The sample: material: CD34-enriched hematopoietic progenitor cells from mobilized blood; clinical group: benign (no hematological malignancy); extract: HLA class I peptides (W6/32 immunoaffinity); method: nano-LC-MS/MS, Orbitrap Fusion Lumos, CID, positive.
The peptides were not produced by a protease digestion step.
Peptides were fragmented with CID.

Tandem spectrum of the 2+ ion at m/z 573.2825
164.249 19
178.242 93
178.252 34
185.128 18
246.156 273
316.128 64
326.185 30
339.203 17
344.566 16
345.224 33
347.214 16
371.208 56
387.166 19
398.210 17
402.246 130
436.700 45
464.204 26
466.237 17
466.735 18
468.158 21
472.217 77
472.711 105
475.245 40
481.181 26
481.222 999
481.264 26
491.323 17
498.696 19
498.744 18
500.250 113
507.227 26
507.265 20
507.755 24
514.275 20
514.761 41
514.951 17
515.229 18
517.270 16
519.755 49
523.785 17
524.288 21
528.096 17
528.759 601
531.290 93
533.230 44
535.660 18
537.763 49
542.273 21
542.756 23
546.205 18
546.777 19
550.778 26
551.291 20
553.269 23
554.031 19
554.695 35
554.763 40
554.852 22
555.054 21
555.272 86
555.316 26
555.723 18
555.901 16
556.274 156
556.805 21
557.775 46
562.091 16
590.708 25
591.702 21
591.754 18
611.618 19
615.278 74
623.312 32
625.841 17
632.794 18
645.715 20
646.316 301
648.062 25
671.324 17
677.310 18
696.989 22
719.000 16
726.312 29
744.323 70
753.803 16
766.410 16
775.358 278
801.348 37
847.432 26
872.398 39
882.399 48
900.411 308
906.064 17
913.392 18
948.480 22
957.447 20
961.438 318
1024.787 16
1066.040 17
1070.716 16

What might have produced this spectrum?
* ALWEDEGVRA: 0.99

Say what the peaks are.
ion	m/z
y(2)	246.156
y(3)	345.224
y(4)	402.246
y(5)	531.290
y(6)	646.316
y(7)	775.358
y(8)	961.438
y(8)++	481.222
y(9)++	537.763
b(2)	185.128
b(3)	371.208
b(4)	500.250
b(5)	615.278
b(6)	744.323
b(7)	801.348
b(8)	900.411
b(9)++	528.759
y(8)-H2O++	472.217
y(8)-NH3++	472.711
b(6)-H2O	726.312
b(8)-H2O	882.399
b(9)-H2O++	519.755
internal-WE	316.128

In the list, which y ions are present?
y2, y3, y4, y5, y6, y7, y8 and y9.